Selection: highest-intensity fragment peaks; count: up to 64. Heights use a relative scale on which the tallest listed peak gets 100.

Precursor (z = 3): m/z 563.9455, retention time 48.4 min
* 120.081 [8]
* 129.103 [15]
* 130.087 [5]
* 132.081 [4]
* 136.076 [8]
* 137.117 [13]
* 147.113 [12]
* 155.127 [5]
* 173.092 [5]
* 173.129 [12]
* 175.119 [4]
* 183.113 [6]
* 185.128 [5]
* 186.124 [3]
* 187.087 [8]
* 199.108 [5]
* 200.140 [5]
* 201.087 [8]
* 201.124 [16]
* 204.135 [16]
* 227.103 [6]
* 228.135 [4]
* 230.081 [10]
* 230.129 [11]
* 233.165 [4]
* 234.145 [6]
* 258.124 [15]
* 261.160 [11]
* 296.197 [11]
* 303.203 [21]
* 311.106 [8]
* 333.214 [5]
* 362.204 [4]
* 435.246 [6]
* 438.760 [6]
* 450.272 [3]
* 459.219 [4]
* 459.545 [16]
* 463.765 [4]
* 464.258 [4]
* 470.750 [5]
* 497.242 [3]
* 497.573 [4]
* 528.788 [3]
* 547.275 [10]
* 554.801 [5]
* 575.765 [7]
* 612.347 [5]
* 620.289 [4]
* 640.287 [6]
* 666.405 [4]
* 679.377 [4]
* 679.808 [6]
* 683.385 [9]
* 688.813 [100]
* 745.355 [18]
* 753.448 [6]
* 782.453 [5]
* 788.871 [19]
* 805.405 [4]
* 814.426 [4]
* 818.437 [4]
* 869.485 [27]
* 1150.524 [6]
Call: ISLPQ[Deamidated]SEEGKGDDVSK
Probability: 99%
Close rivals: -
Modified residues: deamidation on Q5
Matched intensity: 51%
Cleavages seen: 10 of 15
Organism: Drosophila melanogaster
Measured neutral mass: 1688.815 Da
Interpreted peaks:
* 120.081 [8] (?)
* 129.103 [15] (y1-H2O)
* 130.087 [5] (y1-NH3)
* 132.081 [4] (?)
* 136.076 [8] (?)
* 137.117 [13] (?)
* 147.113 [12] (y1)
* 155.127 [5] (?)
* 173.092 [5] (?)
* 173.129 [12] (a2)
* 175.119 [4] (?)
* 183.113 [6] (b2-H2O)
* 185.128 [5] (?)
* 186.124 [3] (int GK)
* 187.087 [8] (?)
* 199.108 [5] (int PQ[Deamidated]-CO)
* 200.140 [5] (?)
* 201.087 [8] (?)
* 201.124 [16] (b2)
* 204.135 [16] (?)
* 227.103 [6] (int PQ[Deamidated])
* 228.135 [4] (?)
* 230.081 [10] (?)
* 230.129 [11] (?)
* 233.165 [4] (?)
* 234.145 [6] (y2)
* 258.124 [15] (?)
* 261.160 [11] (?)
* 296.197 [11] (b3-H2O)
* 303.203 [21] (?)
* 311.106 [8] (?)
* 333.214 [5] (y3)
* 362.204 [4] (?)
* 435.246 [6] (?)
* 438.760 [6] (?)
* 450.272 [3] (?)
* 459.219 [4] (y9-NH3^2)
* 459.545 [16] (y13^3)
* 463.765 [4] (?)
* 464.258 [4] (?)
* 470.750 [5] (?)
* 497.242 [3] (y14^3)
* 497.573 [4] (y14^3 isotope)
* 528.788 [3] (?)
* 547.275 [10] (?)
* 554.801 [5] (?)
* 575.765 [7] (y11^2)
* 612.347 [5] (?)
* 620.289 [4] (y6)
* 640.287 [6] (y12^2)
* 666.405 [4] (?)
* 679.377 [4] (?)
* 679.808 [6] (y13-H2O^2)
* 683.385 [9] (?)
* 688.813 [100] (y13^2)
* 745.355 [18] (y14^2)
* 753.448 [6] (?)
* 782.453 [5] (?)
* 788.871 [19] (y15^2)
* 805.405 [4] (y8)
* 814.426 [4] (?)
* 818.437 [4] (?)
* 869.485 [27] (?)
* 1150.524 [6] (y11)

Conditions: Source organism: Drosophila melanogaster. Recorded for this sample: strain: S2R+; material: cells; silac mix: Hakai knockdown (heavy) vs lacZ control knockdown (light), forward. Digestion of the proteins employed trypsin. Fragmentation by HCD; spectra measured on Q Exactive Plus.